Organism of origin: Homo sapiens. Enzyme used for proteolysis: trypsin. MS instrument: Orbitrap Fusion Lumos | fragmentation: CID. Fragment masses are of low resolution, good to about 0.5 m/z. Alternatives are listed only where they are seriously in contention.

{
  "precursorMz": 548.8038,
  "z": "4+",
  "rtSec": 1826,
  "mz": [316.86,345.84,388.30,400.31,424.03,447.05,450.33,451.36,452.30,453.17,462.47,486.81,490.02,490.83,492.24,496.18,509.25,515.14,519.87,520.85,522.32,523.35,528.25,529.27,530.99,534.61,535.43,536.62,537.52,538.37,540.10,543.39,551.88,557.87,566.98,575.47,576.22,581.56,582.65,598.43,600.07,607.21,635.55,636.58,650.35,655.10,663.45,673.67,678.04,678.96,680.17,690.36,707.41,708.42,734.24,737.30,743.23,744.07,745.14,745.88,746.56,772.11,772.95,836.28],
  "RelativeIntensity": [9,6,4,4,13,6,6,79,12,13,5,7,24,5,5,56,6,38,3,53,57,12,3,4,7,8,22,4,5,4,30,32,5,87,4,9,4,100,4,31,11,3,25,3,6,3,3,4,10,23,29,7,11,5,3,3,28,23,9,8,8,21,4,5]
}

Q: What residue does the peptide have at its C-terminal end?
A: Lysine, symbol K.

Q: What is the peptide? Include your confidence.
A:
  (+304.21)-RPLSSSHEASEGQAK(+304.21) (99%)

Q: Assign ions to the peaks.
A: y1 (451.36), y1 M+1 (452.30), b11³⁺ (496.18), b12³⁺ (515.14), y2 (522.32), y2 M+1 (523.35), b7²⁺ (535.43), b13³⁺ (557.87), b14³⁺ (581.56), b8²⁺ (600.07), b9²⁺ (635.55), y3 (650.35), b10²⁺ (678.96), y4 (707.41), y4 M+1 (708.42), b11²⁺ (743.23), b12²⁺ (772.11)